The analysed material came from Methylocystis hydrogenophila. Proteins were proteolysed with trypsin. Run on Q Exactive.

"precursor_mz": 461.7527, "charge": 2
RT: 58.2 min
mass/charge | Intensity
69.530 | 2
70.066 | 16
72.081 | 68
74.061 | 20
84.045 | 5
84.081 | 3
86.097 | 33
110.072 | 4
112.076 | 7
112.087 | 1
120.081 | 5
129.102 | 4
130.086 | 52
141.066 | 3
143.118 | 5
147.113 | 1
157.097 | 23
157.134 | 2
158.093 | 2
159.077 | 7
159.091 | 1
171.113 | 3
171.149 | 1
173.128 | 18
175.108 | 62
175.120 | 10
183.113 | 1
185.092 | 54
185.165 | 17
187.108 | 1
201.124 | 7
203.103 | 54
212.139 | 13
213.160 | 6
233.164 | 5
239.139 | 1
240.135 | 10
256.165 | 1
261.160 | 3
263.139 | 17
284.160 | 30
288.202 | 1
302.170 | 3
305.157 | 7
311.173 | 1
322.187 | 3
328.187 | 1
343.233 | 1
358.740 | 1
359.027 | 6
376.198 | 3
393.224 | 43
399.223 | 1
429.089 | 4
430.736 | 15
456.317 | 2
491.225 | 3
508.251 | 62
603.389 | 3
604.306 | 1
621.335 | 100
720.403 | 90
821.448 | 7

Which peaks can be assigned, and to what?
- 175.120: y1 +R
- 322.187: y2 +F
- 393.224: y3 +A
- 508.251: y4 +D
- 621.335: y5 +I
- 311.173: y5²⁺
- 720.403: y6 +V
- 821.448: y7 +T
- 203.103: b2 +TT
- 302.170: b3 +V
- 158.093: y1-NH3
- 305.157: y2-NH3
- 376.198: y3-NH3
- 491.225: y4-NH3
- 604.306: y5-NH3
- 185.092: b2-H2O
- 284.160: b3-H2O
- 74.061: a1
- 175.108: a2
- 173.128: internal-TV-CO
- 183.113: internal-TV-H2O
- 185.165: internal-VI-CO
- 201.124: internal-TV
- 213.160: internal-VI
- 328.187: internal-VID
- 399.223: internal-VIDA
- 72.081: imm(V)
- 86.097: imm(L/I)
- 112.087: imm(R-NH3)
- 120.081: imm(F)

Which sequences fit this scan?
TTVIDAFR
ID confidence: 99%

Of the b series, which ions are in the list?
b2 and b3.

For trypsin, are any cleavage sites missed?
There are none.